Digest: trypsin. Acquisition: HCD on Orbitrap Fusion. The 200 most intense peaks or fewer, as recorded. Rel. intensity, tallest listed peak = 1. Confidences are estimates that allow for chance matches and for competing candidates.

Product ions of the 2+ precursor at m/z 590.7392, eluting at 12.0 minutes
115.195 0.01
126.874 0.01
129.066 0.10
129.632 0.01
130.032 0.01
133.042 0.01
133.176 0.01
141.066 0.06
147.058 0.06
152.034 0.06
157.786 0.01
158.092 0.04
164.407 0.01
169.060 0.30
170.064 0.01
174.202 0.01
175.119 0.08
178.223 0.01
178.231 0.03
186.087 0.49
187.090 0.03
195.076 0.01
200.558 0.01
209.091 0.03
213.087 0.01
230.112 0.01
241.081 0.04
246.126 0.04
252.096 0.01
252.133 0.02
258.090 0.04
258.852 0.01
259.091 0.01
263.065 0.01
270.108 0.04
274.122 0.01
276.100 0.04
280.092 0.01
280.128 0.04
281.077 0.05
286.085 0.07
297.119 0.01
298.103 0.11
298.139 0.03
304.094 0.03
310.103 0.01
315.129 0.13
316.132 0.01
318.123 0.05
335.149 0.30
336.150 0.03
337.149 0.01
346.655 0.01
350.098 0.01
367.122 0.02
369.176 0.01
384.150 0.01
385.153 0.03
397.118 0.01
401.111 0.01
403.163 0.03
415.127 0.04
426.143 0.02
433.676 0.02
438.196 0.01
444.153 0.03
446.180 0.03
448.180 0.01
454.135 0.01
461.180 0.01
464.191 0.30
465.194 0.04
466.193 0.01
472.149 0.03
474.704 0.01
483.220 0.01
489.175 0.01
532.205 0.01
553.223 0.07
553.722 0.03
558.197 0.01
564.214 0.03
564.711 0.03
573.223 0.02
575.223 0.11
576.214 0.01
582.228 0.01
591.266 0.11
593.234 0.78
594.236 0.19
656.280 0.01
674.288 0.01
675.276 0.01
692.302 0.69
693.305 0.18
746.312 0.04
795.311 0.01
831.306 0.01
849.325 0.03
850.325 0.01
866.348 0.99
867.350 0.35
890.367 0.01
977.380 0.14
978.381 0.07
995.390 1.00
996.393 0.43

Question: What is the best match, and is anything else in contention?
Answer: GQEC[+71.0371]VEEC[+57.0215]R
Reliability: good

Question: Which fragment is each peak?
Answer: {"133.042": "immonium C(cam)", "158.092": "a2", "169.060": "b2-NH3", "170.064": "b2-NH3 iso1", "175.119": "y1", "186.087": "b2", "187.090": "b2 iso1", "241.081": "internal-EE-H2O", "246.126": "internal-C[+71.0371]V-CO", "259.091": "internal-EE", "274.122": "internal-C[+71.0371]V", "276.100": "internal-EC[+71.0371]-CO", "286.085": "internal-EC[+71.0371]-H2O", "297.119": "y4^2", "298.103": "b3-NH3", "304.094": "internal-EC[+71.0371]", "315.129": "b3", "316.132": "b3 iso1", "318.123": "y2-NH3", "335.149": "y2", "336.150": "y2 iso1", "346.655": "y5^2", "385.153": "internal-EC[+71.0371]V-H2O", "403.163": "internal-EC[+71.0371]V", "433.676": "y6^2", "446.180": "y3-H2O", "461.180": "a4", "464.191": "y3", "465.194": "y3 iso1", "466.193": "y3 iso2", "472.149": "b4-NH3", "489.175": "b4", "532.205": "internal-EC[+71.0371]VE", "553.223": "y8-H2O^2", "553.722": "y8-H2O^2 iso1", "575.223": "y4-H2O", "582.228": "parent-NH3^2", "593.234": "y4", "594.236": "y4 iso1", "674.288": "y5-H2O", "675.276": "y5-NH3", "692.302": "y5", "693.305": "y5 iso1", "849.325": "y6-NH3", "850.325": "y6-NH3 iso1", "866.348": "y6", "867.350": "y6 iso1", "977.380": "y7-H2O", "978.381": "y7-H2O iso1", "995.390": "y7", "996.393": "y7 iso1"}